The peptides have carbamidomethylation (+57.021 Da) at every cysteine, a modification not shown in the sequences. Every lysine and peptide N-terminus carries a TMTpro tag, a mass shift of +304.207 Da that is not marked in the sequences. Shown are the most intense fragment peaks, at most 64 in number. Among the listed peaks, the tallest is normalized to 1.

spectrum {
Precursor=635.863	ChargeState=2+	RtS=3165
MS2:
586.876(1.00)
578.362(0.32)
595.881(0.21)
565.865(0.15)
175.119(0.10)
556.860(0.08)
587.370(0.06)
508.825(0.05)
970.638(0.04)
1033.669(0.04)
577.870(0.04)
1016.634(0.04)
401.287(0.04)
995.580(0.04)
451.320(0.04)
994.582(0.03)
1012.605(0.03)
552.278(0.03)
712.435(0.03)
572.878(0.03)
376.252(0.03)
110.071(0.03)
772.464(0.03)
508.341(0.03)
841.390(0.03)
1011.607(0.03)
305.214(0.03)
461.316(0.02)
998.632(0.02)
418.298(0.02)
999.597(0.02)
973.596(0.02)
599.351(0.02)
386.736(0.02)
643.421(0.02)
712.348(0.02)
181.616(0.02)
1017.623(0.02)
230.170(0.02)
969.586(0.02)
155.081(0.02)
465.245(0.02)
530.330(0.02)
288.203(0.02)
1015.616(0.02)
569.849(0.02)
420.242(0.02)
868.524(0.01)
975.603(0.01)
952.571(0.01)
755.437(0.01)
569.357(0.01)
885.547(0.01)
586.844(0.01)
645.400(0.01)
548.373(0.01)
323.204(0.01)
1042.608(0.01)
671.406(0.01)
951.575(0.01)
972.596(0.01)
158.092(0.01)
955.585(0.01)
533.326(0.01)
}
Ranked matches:
  RLS[+79.9663]ELLR (99%)
PTMs: phosphorylation on S3
Molecular formula: C46[13C]7H97N14[15N]2O17P
Calculated monoisotopic mass: 1269.7131 Da
Precursor neutral mass: 1269.711 Da
Annotated peaks: y1 +R at 175.119, y2 +L at 288.203, y3 +L at 401.287, y4 +E at 530.330, b1 +R at 461.316, y1-NH3 at 158.092, y5-H3PO4 at 599.351, y6-H3PO4 at 712.435, b3-H3PO4 at 643.421, b4-H3PO4 at 772.464, b4-H3PO4 2+ at 386.736, b5-H3PO4 at 885.547, b6-H3PO4 at 998.632, prec-H3PO4 2+ at 586.876, tag ion at 305.214

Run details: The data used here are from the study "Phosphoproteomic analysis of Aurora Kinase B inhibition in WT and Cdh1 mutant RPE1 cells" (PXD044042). The sample originates from Homo sapiens. Conditions of this sample: strain: RPE1; material: cells; tmt mix: wild type and Cdh1 mutant, barasertib and untreated. The digest was prepared with trypsin. Precursors were fragmented using HCD; instrument: Orbitrap Eclipse.